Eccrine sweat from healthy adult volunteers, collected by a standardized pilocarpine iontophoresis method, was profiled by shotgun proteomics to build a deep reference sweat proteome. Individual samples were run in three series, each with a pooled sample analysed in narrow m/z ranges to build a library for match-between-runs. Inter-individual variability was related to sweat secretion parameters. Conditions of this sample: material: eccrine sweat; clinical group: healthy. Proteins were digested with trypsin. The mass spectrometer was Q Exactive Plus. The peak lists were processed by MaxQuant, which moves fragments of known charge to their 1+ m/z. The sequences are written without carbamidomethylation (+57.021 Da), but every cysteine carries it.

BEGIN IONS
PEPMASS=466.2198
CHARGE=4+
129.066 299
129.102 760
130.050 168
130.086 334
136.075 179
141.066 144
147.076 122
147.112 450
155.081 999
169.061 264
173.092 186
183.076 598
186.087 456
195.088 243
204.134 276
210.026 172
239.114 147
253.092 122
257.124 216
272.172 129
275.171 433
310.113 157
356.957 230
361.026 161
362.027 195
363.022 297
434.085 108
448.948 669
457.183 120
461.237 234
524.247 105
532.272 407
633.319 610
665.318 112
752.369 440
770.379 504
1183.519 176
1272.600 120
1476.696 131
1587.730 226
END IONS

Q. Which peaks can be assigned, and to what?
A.
m/z 129.102: y1-H2O
m/z 633.319: y7
m/z 183.076: b2-H2O
m/z 770.379: y8
m/z 186.087: GQ internal
m/z 147.112: y1
m/z 752.369: y8-H2O
m/z 275.171: y3
m/z 532.272: y6
m/z 130.086: y1-NH3
m/z 129.066: AG internal
m/z 204.134: y2
m/z 195.088: GH internal
m/z 461.237: y5
m/z 1587.730: y15-NH3
m/z 257.124: AGQ internal
m/z 173.092: a2
m/z 310.113: GHD internal
m/z 239.114: HT internal
m/z 1476.696: y14
m/z 253.092: HD internal
m/z 1272.600: y12
m/z 457.183: FGHD internal
m/z 665.318: y13^2

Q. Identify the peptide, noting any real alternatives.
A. EAGQFGHDIHHTAGQ[+0.9840]AGK
Match probability: 0.98

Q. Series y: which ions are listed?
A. y1, y2, y3, y5, y6, y7, y8, y12, y13 and y14.